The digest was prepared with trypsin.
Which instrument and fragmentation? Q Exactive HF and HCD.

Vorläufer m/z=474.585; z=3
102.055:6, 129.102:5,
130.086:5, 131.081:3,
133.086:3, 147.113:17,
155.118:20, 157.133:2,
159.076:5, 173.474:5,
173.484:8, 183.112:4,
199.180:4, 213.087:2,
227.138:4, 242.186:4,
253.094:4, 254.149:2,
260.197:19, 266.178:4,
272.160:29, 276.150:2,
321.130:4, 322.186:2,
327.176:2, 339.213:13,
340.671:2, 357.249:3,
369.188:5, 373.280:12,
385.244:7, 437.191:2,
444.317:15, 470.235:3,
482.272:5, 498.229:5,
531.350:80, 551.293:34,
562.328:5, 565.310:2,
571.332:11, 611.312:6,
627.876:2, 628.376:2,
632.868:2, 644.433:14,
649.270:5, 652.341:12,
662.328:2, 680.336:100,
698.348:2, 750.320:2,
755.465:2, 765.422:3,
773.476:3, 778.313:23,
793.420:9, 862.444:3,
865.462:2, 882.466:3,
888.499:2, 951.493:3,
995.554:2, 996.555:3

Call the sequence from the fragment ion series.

The 3+ precursor ion, m/z 474.585, has neutral mass 1420.733 Da.

From a start of water plus a proton (19.018), the y ions read from the C-terminal end:
y1 147.113: +128.095 = K
y2 260.197: +113.084 = L/I
y3 373.280: +113.083 = L/I
y4 444.317: +71.037 = A
y5 531.350: +87.033 = S
y6 644.433: +113.083 = L/I
y7 773.476: +129.043 = E
y8 888.499: +115.023 = D
Subtracting the last y ion from MH+: 533.24 = a gap (residues unknown)

b ladder, read from the N-terminal end, beginning with a proton (1.007):
b 437.191: +436.184 = a gap (residues unknown)
b 649.270: +212.079 = a gap consistent with D + P
b 778.313: +129.043 = E

The complement of y 888.499 lies 97.06 from b 437.191: P

Together the steps give <436.184>PDELSALLK, with each open stretch written as its mass. I and L are not distinguished.

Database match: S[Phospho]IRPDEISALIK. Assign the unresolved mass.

436.184 = S[Phospho]IR (calculated 436.184)
Total: 1420.733 Da calculated, 1420.733 Da from the precursor.

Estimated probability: 0.99
Assignments: {"y1": 147.11, "y2": 260.20, "y3": 373.28, "y4": 444.32, "y5": 531.35, "y5++": 266.18, "y6": 644.43, "y7": 773.48, "y8": 888.50, "y10++": 571.33, "y11++": 627.88, "b3": 437.19, "b5": 649.27, "b6": 778.31, "y1-H2O": 129.10, "y1-NH3": 130.09, "y2-H2O": 242.19, "y7-H2O": 755.47, "y10-H2O++": 562.33, "b2-H3PO4": 183.11, "b3-H3PO4": 339.21, "b5-H3PO4": 551.29, "b5-H3PO4++": 276.15, "b6-H3PO4": 680.34, "b6-H3PO4++": 340.67, "b7-H3PO4": 793.42, "b9-H3PO4": 951.49, "a2": 253.09, "a6": 750.32, "SA-CO internal": 131.08, "SA internal": 159.08, "PD internal": 213.09, "ISA-H2O internal": 254.15, "ISA internal": 272.16, "RPD internal": 369.19, "ISAL internal": 385.24, "IRPD internal": 482.27, "RPDE internal": 498.23, "imm. E": 102.06, "y11++ isotope": 628.38}